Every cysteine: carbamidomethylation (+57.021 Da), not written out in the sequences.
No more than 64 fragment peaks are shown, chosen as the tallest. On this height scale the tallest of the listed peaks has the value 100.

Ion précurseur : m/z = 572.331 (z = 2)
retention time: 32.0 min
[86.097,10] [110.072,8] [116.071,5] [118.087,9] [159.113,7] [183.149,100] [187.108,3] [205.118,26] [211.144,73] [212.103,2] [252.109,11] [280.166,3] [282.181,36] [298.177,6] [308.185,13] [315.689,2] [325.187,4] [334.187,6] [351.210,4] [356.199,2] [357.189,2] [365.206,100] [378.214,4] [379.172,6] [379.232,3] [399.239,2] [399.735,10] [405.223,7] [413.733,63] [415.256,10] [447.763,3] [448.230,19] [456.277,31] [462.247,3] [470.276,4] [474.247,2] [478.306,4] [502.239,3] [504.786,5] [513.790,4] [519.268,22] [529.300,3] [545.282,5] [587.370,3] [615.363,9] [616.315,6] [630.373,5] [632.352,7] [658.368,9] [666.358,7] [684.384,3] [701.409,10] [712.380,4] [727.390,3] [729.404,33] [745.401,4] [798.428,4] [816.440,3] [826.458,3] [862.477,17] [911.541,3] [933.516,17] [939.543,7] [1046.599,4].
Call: PLAPVHNPISV
P(correct): 99%
Modifications: none
Molecular formula: C53H86N14O14
Monoisotopic mass: 1142.6448 Da
Share of listed intensity explained: 83%
Backbone bonds with an ion: 10 of 10
Protein: Beta-casein (CSN2, P05814)
Location: 216-226
Taxon: Homo sapiens
Residues whose order the peaks leave open: none
Labelled peaks: y_1 at 118.09, y_2 at 205.12, y_4 at 415.26, y_5 at 529.30, y_6 at 666.36, y_8 at 862.48, y_9 at 933.52, y_10 at 1046.60, b_2 at 211.14, b_3 at 282.18, b_4 at 379.23, b_5 at 478.31, b_6 at 615.36, b_6^2+ at 308.19, b_7 at 729.40, b_7^2+ at 365.21, b_8 at 826.46, b_8^2+ at 413.73, b_9 at 939.54, b_9^2+ at 470.28, b_10^2+ at 513.79, y_2-18 at 187.11, b_7-17 at 712.38, b_7-18^2+ at 356.20, b_8-17^2+ at 405.22, b_10-18^2+ at 504.79, a_2 at 183.15, a_6 at 587.37, a_7 at 701.41, a_9 at 911.54, int(NP) at 212.10, int(HN) at 252.11, int(PIS-18) at 280.17, int(PIS) at 298.18, int(NPI) at 325.19, int(PVH) at 334.19, int(PVHN) at 448.23, int(HNPI) at 462.25, int(PVHNP) at 545.28, int(PVHNPI) at 658.37, imm L/I at 86.10, imm H at 110.07

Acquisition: Sample organism: Homo sapiens. Conditions of this sample: material: breast milk. Precursors were fragmented using HCD.